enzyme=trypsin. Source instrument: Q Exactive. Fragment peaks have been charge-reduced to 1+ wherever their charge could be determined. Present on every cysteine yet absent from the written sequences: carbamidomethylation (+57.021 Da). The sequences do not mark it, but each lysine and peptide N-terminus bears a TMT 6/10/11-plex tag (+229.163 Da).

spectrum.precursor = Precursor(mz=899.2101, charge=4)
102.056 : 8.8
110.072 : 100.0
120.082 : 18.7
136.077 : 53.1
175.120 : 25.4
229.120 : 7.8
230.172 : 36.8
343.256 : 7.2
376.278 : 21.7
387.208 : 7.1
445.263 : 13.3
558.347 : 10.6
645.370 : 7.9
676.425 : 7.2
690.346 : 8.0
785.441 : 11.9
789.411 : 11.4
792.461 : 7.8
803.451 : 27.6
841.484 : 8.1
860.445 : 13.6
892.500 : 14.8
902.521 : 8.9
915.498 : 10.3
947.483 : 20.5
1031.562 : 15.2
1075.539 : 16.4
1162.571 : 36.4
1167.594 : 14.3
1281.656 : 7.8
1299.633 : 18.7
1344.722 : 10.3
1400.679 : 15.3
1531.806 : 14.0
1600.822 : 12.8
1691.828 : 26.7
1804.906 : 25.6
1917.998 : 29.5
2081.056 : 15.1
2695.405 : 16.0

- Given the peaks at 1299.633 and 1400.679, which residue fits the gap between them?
  Here the gap is 101.046, a match for threonine (T) with its residue mass of 101.048.

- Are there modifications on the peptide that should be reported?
  No, nothing to report.

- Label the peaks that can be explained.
  175.120 is y1+, 690.346 is y6+, 789.411 is y7+, 860.445 is y8+, 947.483 is y9+, 1075.539 is y10+, 1162.571 is y11+, 1299.633 is y12+, 1400.679 is y13+, 445.263 is b2+, 558.347 is b3+, 803.451 is b6+, 902.521 is b7+, 1031.562 is b8+, 1281.656 is b10+, 1531.806 is b12+, 1691.828 is b13+, 1804.906 is b14+, 1917.998 is b15+, 2081.056 is b16+, 785.441 is b6-H2O+, 229.120 is int(VE), 387.208 is int(CLL), 102.056 is immonium E, 110.072 is immonium H, 136.077 is immonium Y, 230.172 is tag ion

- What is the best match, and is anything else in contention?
  * SQISTGVEYSLHCLLYLTHSQSAVEEASVR [99%]

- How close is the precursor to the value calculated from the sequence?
  With a calculated m/z of 899.2081, the error comes to +2.2 ppm.

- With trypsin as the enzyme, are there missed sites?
  The peptide contains none.